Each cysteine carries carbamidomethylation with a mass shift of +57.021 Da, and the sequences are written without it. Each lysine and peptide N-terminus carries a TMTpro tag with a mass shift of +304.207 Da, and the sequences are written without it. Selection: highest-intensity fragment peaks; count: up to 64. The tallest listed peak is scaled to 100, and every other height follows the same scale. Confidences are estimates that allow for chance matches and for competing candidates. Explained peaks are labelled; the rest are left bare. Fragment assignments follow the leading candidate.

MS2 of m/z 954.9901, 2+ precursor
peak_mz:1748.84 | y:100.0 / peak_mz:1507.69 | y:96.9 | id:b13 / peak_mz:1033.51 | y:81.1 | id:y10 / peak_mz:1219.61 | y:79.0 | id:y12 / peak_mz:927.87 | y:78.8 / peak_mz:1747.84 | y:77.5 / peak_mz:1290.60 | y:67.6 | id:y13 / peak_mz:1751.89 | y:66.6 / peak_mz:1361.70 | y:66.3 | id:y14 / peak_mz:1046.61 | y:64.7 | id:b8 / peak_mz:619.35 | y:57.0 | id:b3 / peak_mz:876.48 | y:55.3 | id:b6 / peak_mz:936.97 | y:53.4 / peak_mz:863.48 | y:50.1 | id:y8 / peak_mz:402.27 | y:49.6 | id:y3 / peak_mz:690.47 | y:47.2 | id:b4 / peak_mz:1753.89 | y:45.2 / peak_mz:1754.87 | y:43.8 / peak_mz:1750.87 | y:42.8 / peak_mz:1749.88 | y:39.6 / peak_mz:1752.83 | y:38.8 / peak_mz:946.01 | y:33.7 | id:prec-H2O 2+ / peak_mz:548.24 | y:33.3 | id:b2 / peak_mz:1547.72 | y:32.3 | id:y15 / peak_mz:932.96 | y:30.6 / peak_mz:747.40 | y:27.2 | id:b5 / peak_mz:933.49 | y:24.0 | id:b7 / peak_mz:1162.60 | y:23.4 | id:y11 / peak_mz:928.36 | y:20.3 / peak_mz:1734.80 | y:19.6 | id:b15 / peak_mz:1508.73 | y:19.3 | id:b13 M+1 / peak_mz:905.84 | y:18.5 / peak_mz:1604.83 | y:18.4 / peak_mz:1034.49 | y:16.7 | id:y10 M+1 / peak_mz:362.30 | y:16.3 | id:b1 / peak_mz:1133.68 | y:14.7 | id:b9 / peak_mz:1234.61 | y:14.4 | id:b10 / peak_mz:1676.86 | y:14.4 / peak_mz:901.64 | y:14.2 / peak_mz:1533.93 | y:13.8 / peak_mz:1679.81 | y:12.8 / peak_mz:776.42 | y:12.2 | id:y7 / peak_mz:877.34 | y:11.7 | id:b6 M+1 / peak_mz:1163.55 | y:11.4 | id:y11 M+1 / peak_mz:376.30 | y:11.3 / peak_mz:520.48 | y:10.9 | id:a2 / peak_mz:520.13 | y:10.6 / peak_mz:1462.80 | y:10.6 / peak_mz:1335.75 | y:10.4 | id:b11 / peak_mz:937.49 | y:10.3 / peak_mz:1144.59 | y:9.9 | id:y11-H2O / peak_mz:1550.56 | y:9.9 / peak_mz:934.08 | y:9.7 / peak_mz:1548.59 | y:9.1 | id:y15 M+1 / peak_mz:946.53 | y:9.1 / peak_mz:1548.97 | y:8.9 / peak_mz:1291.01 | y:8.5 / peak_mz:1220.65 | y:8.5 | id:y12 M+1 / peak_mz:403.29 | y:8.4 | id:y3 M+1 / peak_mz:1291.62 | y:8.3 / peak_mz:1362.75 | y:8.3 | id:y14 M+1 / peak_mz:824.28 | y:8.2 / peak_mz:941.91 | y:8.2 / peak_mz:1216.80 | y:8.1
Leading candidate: GWAAGEGISTTGDLNR
How sure: 0.99
Modified residues: only the fixed ones
Monoisotopic mass: 1907.9662 Da
From protein: D-alanyl-D-alanine carboxypeptidase (KY5_2683c, A0A291Q7J8)
Measured neutral mass: 1907.966 Da
Peptide ends: one end was not made by the enzyme

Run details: Sample origin: Streptomyces formicae. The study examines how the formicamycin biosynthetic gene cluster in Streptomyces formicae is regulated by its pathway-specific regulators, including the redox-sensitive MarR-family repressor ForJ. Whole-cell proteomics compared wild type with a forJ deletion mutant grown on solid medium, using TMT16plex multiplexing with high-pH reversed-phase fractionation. Sample conditions: material: whole-cell biomass; medium: SFM agar; time: 5 days growth. Enzymatic digestion was performed using trypsin. Which instrument and fragmentation? Orbitrap Eclipse and CID. Fragment m/z values are accurate only to about 0.5.